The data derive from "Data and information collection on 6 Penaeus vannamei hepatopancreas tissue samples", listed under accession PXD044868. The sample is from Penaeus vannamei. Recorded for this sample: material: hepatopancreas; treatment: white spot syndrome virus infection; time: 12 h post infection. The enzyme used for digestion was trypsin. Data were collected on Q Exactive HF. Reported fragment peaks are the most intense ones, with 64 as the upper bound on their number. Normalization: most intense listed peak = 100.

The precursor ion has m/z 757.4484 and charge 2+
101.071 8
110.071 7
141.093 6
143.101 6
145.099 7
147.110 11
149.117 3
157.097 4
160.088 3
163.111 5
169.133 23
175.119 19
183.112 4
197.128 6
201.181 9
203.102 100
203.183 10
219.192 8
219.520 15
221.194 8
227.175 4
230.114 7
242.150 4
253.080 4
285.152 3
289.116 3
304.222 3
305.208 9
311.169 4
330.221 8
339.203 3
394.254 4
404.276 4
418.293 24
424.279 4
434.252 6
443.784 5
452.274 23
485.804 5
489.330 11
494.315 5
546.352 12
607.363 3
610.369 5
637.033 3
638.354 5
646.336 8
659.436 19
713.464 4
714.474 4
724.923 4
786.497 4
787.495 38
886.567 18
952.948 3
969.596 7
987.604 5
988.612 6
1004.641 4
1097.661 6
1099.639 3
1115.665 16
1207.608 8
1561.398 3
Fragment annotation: y2 +PS = 203.10, b1 +(itraq8)-L = 418.29, b2 +A = 489.33, b3 +G = 546.35, b4 +L = 659.44, b5 +Q = 787.50, b6 +V = 886.57, b7 +T = 987.60, b8 +Q = 1115.67, b7-H2O = 969.60, b8-H2O = 1097.66, PV-CO internal = 169.13, PV internal = 197.13, TQ internal = 230.11, LQ internal = 242.15, imm. Q = 101.07, b7 isotope = 988.61
Putative IDs:
- (itraq8)-LAGLQVTQPVPS - 99%
Chemical formula: C61[13C]7H116N17[15N]O20
Monoisotopic mass: 1512.8818 Da
Precursor mass error: +0.3 ppm
Matched intensity: 52%
Bond coverage: 9 of 11
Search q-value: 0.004
Taxon: Penaeus vannamei
Observed mass: 1512.882 Da
Peptide ends: one end was not made by the enzyme